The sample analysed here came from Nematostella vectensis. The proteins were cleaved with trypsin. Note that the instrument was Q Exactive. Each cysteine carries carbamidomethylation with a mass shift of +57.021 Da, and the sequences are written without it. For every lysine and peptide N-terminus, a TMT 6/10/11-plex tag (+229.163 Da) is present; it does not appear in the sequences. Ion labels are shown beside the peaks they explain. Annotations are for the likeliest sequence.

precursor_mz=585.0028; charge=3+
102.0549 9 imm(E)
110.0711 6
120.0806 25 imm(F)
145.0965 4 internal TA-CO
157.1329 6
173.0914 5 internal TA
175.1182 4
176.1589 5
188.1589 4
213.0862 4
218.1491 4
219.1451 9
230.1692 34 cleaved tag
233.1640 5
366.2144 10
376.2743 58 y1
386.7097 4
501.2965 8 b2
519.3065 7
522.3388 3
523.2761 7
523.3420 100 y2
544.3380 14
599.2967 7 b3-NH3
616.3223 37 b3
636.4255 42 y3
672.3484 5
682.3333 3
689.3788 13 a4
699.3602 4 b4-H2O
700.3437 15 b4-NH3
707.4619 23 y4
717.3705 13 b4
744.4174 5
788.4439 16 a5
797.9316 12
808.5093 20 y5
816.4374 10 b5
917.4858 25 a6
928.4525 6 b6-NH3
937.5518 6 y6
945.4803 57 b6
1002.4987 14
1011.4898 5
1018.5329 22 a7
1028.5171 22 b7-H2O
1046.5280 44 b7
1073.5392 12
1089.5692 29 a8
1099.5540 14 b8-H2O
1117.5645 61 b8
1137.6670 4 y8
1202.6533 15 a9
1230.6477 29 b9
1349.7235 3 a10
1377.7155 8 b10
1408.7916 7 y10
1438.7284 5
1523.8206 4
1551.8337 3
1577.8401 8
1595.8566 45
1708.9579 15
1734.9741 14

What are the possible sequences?
DRDTVETALFK
Confidence: near certain, 99%

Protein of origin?
Band 7 domain-containing protein (NEMVEDRAFT_v1g231988, A7RM36), residues 2518 to 2528.

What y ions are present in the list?
y1, y2, y3, y4, y5, y6, y8 and y10.

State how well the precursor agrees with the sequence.
The error is +2.4 ppm, given a calculated m/z of 585.0014.

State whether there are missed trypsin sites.
1: after R2.